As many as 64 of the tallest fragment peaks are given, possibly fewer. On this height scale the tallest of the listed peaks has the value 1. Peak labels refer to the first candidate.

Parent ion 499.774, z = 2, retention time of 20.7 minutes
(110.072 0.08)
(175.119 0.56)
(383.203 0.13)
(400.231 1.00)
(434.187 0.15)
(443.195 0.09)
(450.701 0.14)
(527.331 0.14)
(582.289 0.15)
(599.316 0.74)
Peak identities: no ion series assigned
Proposed peptide: not identified

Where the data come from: The material is from Equus caballus. The sample: material: synovial fluid; extract: ProteoMiner depleted. Enzyme used for proteolysis: trypsin. Data acquired on Q Exactive.